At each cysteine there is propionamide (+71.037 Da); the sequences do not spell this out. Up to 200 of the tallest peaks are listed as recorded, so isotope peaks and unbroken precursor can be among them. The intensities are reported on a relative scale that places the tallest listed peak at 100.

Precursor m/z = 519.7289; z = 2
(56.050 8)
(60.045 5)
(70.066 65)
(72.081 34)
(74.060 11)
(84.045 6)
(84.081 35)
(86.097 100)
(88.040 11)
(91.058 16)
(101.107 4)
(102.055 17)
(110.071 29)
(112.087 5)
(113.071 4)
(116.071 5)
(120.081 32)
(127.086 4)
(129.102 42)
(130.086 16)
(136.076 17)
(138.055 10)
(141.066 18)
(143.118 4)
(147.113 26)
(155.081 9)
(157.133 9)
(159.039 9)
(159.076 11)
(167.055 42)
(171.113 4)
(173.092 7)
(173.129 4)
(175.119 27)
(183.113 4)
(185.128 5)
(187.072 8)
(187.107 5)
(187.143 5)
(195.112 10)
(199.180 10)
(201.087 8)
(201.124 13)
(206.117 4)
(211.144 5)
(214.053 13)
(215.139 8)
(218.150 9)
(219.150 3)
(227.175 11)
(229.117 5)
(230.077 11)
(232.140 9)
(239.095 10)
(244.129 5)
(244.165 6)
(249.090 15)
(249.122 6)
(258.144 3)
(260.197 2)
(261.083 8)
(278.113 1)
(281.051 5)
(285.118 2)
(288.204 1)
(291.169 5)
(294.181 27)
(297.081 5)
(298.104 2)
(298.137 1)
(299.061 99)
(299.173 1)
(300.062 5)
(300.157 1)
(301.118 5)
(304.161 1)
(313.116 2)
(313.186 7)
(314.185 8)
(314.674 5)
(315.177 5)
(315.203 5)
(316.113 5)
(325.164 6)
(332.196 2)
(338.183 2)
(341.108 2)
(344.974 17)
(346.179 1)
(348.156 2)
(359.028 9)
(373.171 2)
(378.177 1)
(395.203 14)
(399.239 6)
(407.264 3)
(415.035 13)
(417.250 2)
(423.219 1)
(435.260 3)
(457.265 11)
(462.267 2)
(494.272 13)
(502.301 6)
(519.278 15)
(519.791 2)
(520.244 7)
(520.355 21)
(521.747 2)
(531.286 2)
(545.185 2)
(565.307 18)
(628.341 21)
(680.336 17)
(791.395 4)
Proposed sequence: [Carbamyl]-DAEDAVYGR [0.35]
Precursor neutral mass: 1037.443 Da
Explained peaks:
  72.081 imm. V
  175.119 y1
  565.307 y5
  102.055 imm. E
  680.336 y6
  136.076 imm. Y
  395.203 y3
  494.272 y4
  230.077 b2
  88.040 imm. D
  232.140 y2
  159.039 b1
  84.045 imm. E-H2O
  112.087 imm. R-NH3
  545.185 b5
  341.108 b3-H2O
  378.177 y3-NH3

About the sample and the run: Origin (species): Homo sapiens. Recorded for this sample: strain: SH-SY5Y; material: cell lysate tryptic digest (pooled, untreated cells); treatment: tyrosinase conversion; dose: tyrosinase:peptide 1:1. The digestion used trypsin. The experiment used Q Exactive as its mass spectrometer.